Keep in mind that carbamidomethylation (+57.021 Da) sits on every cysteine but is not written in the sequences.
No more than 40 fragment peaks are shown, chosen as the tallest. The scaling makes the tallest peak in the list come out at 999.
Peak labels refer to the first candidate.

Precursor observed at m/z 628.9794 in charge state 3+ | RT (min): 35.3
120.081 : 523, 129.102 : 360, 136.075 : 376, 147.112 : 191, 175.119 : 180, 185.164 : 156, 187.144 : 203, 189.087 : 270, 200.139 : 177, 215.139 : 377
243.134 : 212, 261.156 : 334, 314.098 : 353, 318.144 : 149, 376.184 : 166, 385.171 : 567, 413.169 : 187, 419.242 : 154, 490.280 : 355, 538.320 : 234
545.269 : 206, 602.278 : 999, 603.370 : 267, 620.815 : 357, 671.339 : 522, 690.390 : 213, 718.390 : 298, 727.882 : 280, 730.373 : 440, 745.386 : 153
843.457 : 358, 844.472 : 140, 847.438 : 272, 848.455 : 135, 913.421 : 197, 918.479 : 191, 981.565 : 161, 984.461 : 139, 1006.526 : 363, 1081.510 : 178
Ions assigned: y1 +K 147.112, y3 +GG 261.156, y4 +D 376.184, y6 +PE 602.278, y7 +K 730.373, y8 +L 843.457, y9 +Y 1006.526, y11²⁺ +SF 620.815, y12²⁺ +T 671.339, y13²⁺ +I 727.882, y1-H2O 129.102, b3-H2O 314.098, b4-H2O 413.169, a2 189.087, internal IT-CO 187.144, internal IT 215.139, imm. F 120.081, imm. Y 136.075
Plausible peptides:
#1 ESDVITSFYLKPEDGGK: 0.99
Elemental formula: C84H129N19O30; Precursor error: +0.6 ppm; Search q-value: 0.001

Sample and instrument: Digestion of the proteins employed trypsin. Spectra were recorded on Q Exactive HF using HCD fragmentation.